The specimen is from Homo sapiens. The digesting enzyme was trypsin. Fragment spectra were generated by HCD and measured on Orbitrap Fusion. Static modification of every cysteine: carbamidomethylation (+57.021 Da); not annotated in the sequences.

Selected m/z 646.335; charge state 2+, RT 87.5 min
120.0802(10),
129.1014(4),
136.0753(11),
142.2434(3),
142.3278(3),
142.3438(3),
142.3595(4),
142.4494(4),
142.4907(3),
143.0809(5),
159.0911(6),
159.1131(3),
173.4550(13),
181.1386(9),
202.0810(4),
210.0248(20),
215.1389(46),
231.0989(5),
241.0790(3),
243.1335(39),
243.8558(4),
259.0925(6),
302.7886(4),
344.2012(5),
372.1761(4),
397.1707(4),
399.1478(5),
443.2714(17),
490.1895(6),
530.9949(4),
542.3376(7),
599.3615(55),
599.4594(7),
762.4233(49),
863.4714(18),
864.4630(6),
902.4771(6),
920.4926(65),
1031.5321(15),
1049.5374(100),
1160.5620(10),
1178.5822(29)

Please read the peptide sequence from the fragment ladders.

The uncharged mass of the precursor at m/z 646.335 (2+) is 1290.655 Da.

For the y series, read from the C-terminus and start from water plus a proton (19.018):
y1 181.1386: +162.1208 = R(+6.02)
y2 344.2012: +163.0626 = Y
y3 443.2714: +99.0702 = V
y4 542.3376: +99.0662 = V
y5 599.3615: +57.0239 = G
y6 762.4233: +163.0618 = Y
y7 863.4714: +101.0481 = T
y8 920.4926: +57.0212 = G
y9 1049.5374: +129.0448 = E
y10 1178.5822: +129.0448 = E
Whole peptide (MH+) minus the last y ion: 113.08 = L/I

b-ion ladder, read starting at the N-terminus, from a single proton (1.007):
b2 243.1335: +242.1262 = a gap (could be E + L/I, or K + N, in either order)
b3 372.1761: +129.0426 = E

So the match is IEEGTYGVVYR[+6.0201], and its mass works out to 1290.655 Da. The ladders do not distinguish L from I.

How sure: 99%
Ion assignments:
- immonium Y, 136.08
- y1, 181.14
- a2, 215.14
- internal EE-CO, 231.10
- b2, 243.13
- internal EE, 259.09
- y2, 344.20
- b3, 372.18
- y3, 443.27
- y4, 542.34
- y5, 599.36
- y6, 762.42
- y7, 863.47
- y8-H2O, 902.48
- y8, 920.49
- y9-H2O, 1031.53
- y9, 1049.54
- y10-H2O, 1160.56
- y10, 1178.58